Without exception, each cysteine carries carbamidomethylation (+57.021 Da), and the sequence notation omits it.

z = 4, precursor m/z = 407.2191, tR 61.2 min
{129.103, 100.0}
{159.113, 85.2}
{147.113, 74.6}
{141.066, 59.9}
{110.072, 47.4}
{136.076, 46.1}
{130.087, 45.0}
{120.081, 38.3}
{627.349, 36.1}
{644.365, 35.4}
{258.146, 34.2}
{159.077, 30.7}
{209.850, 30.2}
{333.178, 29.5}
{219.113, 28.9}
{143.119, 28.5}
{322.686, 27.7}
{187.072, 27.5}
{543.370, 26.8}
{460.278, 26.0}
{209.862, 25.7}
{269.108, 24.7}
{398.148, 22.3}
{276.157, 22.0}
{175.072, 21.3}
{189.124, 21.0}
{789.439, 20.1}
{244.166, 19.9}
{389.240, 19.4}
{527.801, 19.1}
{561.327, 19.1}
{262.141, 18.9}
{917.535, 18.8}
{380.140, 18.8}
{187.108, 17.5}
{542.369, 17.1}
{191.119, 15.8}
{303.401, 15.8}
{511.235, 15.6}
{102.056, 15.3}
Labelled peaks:
y1	147.113
y2	276.157
y3	389.240
y4	460.278
y5	561.327
y7	789.439
y8	917.535
y9²⁺	527.801
y11²⁺	627.349
b2	187.072
y1-H2O	129.103
y1-NH3	130.087
y2-H2O	258.146
a2	159.077
immonium E	102.056
immonium H	110.072
Top hit: ADSVAQHKDITALEK
Match probability: 0.99
Competing matches: none found
Elemental formula: C69H116N20O25
Calculated monoisotopic mass: 1624.8420 Da
Share of listed intensity explained: 45%
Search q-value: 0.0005
Protein match: NADH dehydrogenase (Ubiquinone) 13 kDa B subunit (ND-13B, Q9VTB4)
Position in protein: 56-70
Precursor neutral mass: 1624.847 Da
Stretches of unproven order: A1-D2, S3-V4, A5-Q6, D9-I10

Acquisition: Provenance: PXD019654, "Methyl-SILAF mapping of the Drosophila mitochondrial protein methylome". Species: Drosophila melanogaster. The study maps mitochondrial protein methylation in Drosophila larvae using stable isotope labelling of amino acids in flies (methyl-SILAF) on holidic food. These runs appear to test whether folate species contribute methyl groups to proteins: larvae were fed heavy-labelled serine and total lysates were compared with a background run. Proteolysis: trypsin. Note that fragmentation was by HCD.